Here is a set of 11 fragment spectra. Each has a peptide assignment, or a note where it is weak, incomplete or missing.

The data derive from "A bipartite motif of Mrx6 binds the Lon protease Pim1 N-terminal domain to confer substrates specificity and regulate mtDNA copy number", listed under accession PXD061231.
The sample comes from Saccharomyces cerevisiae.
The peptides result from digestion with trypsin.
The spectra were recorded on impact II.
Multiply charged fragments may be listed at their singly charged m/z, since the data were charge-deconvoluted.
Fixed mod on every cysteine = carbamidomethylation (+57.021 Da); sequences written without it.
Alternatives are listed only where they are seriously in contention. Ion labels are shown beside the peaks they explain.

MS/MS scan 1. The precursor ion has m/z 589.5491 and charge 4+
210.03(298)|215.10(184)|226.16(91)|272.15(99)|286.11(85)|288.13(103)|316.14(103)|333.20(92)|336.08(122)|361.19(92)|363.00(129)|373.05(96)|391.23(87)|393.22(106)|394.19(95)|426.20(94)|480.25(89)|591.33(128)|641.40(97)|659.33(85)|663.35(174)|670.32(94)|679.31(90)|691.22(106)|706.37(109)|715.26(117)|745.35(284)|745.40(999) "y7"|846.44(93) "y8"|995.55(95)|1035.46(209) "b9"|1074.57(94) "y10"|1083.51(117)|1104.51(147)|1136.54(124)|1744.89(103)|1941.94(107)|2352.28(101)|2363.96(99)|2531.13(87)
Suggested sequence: AVYDKQNDTFVIDTPDLTATK (confidence 60%)

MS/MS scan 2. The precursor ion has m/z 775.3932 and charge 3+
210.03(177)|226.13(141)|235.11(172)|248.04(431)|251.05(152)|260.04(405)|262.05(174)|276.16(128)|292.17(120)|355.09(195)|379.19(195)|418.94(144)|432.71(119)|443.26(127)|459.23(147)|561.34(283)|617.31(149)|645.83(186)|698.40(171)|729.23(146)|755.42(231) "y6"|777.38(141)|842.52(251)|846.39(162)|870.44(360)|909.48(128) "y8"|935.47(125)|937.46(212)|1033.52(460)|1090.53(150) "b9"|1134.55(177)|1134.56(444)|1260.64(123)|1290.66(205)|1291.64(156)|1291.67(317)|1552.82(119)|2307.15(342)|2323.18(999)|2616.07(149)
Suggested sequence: NHHMASIWIVPEPGYAVM(ox)KK (confidence 60%)

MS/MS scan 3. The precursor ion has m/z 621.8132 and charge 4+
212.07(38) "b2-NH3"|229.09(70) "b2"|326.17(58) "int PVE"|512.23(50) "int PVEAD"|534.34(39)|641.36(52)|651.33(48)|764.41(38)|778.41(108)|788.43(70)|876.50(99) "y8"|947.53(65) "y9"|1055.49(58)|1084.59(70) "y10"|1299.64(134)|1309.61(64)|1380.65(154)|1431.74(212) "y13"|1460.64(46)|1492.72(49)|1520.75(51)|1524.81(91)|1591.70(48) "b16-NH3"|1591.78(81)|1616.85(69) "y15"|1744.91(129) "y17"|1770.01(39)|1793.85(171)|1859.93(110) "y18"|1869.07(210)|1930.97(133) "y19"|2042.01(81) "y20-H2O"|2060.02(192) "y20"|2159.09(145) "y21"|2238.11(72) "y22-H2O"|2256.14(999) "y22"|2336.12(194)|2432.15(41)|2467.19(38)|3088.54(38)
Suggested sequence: NNPVEADGAGKPSYHALLSSMLGR (confidence 90%)

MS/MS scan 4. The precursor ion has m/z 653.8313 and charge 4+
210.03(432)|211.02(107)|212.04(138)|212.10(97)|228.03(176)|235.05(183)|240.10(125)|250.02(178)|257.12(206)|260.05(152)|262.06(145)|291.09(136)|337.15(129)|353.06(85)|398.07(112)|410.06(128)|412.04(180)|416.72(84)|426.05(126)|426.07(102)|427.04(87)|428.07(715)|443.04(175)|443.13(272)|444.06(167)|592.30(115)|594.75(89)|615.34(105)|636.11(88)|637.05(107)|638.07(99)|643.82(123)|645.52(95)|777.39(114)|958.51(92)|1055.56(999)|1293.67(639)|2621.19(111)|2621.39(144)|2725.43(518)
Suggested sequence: TFTSSALVRQTQGSVNGSASRSADGK (confidence 60%)

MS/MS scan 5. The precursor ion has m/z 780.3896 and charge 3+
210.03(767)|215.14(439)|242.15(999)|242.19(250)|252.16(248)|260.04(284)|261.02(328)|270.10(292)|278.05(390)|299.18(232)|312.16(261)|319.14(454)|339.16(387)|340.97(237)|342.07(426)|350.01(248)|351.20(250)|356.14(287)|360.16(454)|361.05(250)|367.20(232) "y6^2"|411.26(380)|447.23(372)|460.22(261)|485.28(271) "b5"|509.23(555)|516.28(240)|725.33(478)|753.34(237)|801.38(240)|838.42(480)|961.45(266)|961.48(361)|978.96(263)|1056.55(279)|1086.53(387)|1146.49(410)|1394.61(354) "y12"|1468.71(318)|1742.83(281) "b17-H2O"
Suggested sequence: ALAQTLYAISNDDTEPGFEKR (confidence 60%)

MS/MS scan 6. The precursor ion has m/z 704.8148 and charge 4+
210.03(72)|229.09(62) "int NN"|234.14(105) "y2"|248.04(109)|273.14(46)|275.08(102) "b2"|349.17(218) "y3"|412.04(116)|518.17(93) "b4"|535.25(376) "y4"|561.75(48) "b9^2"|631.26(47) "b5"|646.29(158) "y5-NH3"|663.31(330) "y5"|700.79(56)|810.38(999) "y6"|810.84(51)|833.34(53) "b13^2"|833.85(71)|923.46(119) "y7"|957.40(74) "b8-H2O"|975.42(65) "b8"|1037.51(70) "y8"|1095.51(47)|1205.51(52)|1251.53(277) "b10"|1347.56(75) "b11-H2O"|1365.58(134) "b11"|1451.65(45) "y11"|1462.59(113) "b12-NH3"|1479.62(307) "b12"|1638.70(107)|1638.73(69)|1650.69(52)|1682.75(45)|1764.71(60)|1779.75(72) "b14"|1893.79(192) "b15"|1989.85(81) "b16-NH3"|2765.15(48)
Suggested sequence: NCNELKDTFENNWNNLFQWDSK (confidence 99%)

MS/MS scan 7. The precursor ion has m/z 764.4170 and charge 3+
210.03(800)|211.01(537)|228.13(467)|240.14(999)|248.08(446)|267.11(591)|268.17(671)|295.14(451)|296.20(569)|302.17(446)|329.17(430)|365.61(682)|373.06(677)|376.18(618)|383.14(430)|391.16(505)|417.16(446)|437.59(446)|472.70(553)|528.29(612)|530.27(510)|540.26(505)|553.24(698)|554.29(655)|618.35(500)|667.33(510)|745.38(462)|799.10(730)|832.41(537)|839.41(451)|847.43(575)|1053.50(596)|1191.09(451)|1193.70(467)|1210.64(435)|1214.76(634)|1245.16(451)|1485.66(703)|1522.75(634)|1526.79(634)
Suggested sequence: unassigned

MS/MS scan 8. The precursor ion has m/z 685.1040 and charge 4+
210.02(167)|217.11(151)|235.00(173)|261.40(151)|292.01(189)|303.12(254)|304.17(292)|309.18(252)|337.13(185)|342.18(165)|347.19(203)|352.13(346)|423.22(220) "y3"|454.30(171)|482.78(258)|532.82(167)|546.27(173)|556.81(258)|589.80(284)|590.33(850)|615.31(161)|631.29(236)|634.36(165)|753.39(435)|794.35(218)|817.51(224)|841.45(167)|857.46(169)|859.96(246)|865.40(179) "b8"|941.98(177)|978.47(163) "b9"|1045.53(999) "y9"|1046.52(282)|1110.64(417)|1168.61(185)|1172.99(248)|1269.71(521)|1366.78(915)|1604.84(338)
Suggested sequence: AIYISDSDLLSSQLSVPSNNPIFEK (confidence 60%)

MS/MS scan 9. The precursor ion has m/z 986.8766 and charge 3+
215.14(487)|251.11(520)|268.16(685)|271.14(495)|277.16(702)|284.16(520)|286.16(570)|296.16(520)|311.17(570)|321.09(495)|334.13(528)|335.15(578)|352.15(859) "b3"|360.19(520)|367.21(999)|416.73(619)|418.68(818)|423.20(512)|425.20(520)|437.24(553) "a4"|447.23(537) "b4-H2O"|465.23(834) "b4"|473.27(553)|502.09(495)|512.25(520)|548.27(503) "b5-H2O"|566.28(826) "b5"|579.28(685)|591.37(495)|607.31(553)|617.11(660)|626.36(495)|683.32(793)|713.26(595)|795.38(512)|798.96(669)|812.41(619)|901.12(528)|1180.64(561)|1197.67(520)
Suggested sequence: TSYITPVPGGVGPMTVAM(ox)LVSNVLLAAKR (confidence 20%); or TSYITPVPGGVGPM(ox)TVAMLVSNVLLAAKR (confidence 5%)
Localization is not certain.

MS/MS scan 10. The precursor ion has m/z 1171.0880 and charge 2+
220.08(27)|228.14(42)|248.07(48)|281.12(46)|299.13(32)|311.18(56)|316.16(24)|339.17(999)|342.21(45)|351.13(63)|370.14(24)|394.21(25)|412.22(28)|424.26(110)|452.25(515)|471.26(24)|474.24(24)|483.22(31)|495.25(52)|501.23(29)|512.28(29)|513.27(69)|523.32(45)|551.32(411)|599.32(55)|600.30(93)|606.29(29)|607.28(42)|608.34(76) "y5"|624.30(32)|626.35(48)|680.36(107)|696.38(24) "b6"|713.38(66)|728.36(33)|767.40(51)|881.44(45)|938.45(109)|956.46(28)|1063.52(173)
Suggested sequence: LEKVEPFKNDQEFEAYLNK (confidence 55%)

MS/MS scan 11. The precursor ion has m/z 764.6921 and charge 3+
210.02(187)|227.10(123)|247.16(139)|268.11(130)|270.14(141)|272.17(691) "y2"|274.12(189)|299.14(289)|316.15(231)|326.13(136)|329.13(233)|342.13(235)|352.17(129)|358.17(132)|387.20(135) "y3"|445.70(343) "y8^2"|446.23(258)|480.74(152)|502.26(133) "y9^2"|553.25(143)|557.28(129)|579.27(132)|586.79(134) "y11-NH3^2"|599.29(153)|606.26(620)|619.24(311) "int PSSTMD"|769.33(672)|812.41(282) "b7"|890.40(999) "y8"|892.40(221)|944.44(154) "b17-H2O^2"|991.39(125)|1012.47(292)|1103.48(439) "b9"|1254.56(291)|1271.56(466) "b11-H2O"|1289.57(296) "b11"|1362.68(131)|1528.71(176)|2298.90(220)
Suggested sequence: MRPNELAMCVSLPSSTMDPR (confidence 90%)